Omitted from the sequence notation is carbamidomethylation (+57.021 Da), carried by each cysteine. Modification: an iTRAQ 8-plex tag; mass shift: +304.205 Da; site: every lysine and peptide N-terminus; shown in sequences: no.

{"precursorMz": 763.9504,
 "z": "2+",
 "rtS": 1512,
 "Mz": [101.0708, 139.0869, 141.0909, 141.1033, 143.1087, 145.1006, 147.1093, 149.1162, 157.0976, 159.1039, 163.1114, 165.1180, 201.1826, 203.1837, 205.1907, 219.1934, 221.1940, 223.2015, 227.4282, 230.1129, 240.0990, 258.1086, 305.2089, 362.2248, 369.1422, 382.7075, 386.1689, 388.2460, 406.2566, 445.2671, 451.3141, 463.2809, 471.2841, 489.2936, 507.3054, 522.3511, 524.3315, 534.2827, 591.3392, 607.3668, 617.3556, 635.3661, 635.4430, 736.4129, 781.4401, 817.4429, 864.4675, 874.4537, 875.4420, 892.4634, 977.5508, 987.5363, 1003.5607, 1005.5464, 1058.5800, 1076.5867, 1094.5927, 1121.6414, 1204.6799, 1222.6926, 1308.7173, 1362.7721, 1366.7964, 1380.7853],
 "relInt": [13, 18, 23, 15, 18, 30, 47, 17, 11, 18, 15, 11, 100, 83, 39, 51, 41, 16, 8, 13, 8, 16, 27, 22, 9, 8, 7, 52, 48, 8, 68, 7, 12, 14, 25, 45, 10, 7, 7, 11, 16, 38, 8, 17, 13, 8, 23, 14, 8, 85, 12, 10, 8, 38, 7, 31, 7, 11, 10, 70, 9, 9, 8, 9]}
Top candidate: TTQEQLAK [99%]
PTMs: only the fixed ones
Chemical formula: C52[13C]14H115N17[15N]2O21
Precursor error: -4.1 ppm
Share of listed intensity explained: 38%
Bonds covered: 6 of 7
Stretches of unproven order: E4-Q5
Ion assignments:
101.0708,imm(Q)
305.2089,tag ion
406.2566,b1
451.3141,y1
489.2936,b2-H2O
507.3054,b2
522.3511,y2
607.3668,a3
617.3556,b3-H2O
635.3661,b3
635.4430,y3
864.4675,a5
874.4537,b5-H2O
875.4420,b5-NH3
892.4634,b5
977.5508,a6
987.5363,b6-H2O
1003.5607,y6-NH3
1005.5464,b6
1058.5800,b7-H2O
1076.5867,b7
1121.6414,y7

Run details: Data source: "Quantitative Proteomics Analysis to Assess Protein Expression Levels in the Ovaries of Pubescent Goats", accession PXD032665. The biological source of the sample is Capra hircus. Sample conditions: strain: Anhui white goat; material: ovary; itraq mix: prepubertal and pubertal ovaries. Protein digestion was performed with trypsin. For these measurements the instrument was Q Exactive HF.